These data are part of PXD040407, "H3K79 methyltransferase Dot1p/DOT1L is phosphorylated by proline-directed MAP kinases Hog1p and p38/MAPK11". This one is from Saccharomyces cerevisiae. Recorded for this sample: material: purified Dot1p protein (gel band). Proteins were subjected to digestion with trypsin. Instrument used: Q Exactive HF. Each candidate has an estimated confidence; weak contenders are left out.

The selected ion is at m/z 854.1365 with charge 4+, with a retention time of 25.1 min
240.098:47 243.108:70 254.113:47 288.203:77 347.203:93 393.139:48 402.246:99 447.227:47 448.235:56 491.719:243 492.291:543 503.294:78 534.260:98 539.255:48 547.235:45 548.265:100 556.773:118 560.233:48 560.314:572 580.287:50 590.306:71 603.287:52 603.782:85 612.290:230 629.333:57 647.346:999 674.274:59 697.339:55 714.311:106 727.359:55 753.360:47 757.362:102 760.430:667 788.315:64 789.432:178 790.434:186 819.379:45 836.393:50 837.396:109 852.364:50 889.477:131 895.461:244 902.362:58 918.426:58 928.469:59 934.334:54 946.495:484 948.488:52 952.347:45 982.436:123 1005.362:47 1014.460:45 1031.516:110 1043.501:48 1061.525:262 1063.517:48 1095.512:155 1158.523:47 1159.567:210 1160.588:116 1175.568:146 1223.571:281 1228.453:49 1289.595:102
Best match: KKM(+15.99)GEYNDLQPSSSSNNNNNNDGELSGTNLR (prob. 99%)
PTMs: oxidation on M3 | Chemical formula: C135H217N45O57S | Calculated mass: 3412.5186 Da | Intensity explained: 61% | Bonds covered: 15 of 30 | Protein: ARS-binding factor 1 (ABF1, P14164) | Position in protein: 434-464 | Stretches of unproven order: K1-Y6, N7-D8, P11-N19, L30-R31
Fragment assignments:
240.098 47 ?
243.108 70 ?
254.113 47 ?
288.203 77 y2
347.203 93 ?
393.139 48 YND internal
402.246 99 y3
447.227 47 ?
448.235 56 ?
491.719 243 b8++
492.291 543 ?
503.294 78 y4
534.260 98 ?
539.255 48 b9-H2O++
547.235 45 ?
548.265 100 b9++
556.773 118 ?
560.233 48 PSSSSN internal
560.314 572 y5
580.287 50 ?
590.306 71 ?
603.287 52 b10-H2O++
603.782 85 b10-NH3++
612.290 230 b10++
629.333 57 y6-H2O
647.346 999 y6
674.274 59 ?
697.339 55 ?
714.311 106 ?
727.359 55 ?
753.360 47 b6
757.362 102 ?
760.430 667 y7
788.315 64 ?
789.432 178 ?
790.434 186 ?
819.379 45 ?
836.393 50 ?
837.396 109 ?
852.364 50 ?
889.477 131 y8
895.461 244 ?
902.362 58 ?
918.426 58 b8-CH4SO
928.469 59 ?
934.334 54 ?
946.495 484 y9
948.488 52 ?
952.347 45 ?
982.436 123 b8
1005.362 47 ?
1014.460 45 ?
1031.516 110 b9-CH4SO
1043.501 48 y10-H2O
1061.525 262 y10
1063.517 48 ?
1095.512 155 b9
1158.523 47 ?
1159.567 210 ?
1160.588 116 ?
1175.568 146 y11
1223.571 281 b10
1228.453 49 ?
1289.595 102 y12